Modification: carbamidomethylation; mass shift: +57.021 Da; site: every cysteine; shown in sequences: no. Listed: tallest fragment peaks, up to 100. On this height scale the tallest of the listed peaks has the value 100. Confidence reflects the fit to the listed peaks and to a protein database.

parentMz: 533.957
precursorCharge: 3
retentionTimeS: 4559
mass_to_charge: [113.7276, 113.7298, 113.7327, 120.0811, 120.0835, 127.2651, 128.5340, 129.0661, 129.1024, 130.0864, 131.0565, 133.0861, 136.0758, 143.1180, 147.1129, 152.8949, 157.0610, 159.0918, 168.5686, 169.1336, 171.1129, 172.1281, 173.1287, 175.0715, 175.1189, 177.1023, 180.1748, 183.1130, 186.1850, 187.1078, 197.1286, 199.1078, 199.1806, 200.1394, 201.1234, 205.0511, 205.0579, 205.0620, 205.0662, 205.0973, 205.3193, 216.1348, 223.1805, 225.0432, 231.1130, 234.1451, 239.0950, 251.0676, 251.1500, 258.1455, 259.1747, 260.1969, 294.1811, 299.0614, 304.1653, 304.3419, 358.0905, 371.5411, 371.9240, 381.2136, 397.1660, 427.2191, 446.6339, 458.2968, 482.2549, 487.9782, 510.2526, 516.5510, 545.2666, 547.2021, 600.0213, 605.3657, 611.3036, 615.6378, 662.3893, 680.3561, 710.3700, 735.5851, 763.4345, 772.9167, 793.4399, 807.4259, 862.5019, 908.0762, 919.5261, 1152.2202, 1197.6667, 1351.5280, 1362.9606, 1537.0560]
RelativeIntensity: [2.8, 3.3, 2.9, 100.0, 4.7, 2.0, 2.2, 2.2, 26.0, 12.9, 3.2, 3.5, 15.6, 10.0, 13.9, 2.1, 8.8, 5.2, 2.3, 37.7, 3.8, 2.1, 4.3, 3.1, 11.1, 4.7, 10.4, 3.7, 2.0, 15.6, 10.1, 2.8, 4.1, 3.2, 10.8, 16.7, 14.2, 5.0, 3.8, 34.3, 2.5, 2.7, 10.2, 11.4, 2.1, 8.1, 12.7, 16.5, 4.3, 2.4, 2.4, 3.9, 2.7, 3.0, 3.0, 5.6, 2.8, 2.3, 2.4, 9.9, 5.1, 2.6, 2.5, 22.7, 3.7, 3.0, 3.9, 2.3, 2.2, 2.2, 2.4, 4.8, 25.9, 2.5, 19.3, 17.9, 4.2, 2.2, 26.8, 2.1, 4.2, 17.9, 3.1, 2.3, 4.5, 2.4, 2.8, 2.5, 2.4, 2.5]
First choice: VCHLLGIPVTEFSK, secure
Molecular formula: C73H118N18O20S | Calculated mass: 1598.8490 Da | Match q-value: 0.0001 | Measured neutral mass: 1598.849 Da | Order not fixed by the main ion series: V1-H3, L5-G6, T10-E11
Identified fragments: immonium F at 120.0811, y1-H2O at 129.1024, y1-NH3 at 130.0864, y1 at 147.1129, y2-H2O at 216.1348, y2 at 234.1451, y3 at 381.2136, b3 at 397.1660, internal-PVTE at 427.2191, a4 at 482.2549, b4 at 510.2526, y5 at 611.3036, b6 at 680.3561, y6 at 710.3700, b7 at 793.4399, y7 at 807.4259
Likely co-fragmented peptide: FGVTGFPTLK, charge 2, m/z 533.80; its peaks: b2 at 205.0973, y2 at 260.1969, b3 at 304.1653, y4 at 458.2968, y5 at 605.3657, y6 at 662.3893, y7 at 763.4345, y8 at 862.5019, y9 at 919.5261

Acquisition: Protein cleavage by trypsin. Mass spectrometer used: Q Exactive.